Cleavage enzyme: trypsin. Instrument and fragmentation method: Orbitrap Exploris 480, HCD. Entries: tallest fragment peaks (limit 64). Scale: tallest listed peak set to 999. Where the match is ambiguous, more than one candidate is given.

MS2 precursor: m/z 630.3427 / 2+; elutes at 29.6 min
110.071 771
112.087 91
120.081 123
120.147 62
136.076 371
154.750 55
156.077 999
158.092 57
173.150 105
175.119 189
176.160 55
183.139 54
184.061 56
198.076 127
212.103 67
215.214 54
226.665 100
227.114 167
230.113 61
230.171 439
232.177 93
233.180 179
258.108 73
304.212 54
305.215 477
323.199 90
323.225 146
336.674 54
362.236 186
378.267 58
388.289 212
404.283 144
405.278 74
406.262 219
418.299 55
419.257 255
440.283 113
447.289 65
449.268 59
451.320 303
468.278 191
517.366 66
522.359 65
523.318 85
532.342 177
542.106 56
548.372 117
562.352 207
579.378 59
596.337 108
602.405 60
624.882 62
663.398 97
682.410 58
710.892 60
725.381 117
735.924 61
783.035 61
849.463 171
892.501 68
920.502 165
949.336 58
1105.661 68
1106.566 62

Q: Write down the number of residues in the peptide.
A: A total of 10 residues.

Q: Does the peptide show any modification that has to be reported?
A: Yes, it has a TMTpro tag on the N-terminus.

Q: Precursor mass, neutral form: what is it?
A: 1258.671 Da, from (m/z − 1.00728) × 2.

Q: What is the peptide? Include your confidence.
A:
* (+304.21)-GSLTEGALAH - 0.99

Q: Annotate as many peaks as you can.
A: y1 156.077; y2 227.114; b1 362.236; b2 449.268; b3 562.352; b4 663.398; b6 849.463; b7 920.502; a7 892.501; internal-EGA 258.108; immonium H 110.071; cleaved tag 305.215

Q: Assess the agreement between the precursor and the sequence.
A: The theoretical value, m/z 630.3494, yields a relative error of -10.6 ppm.

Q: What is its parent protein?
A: LIM and calponin homology domains-containing protein 1 (LIMCH1, Q9UPQ0), residues 897 to 906.

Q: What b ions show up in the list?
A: b1, b2, b3, b4, b6 and b7.

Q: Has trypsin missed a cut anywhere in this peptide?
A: Missed cleavages: none.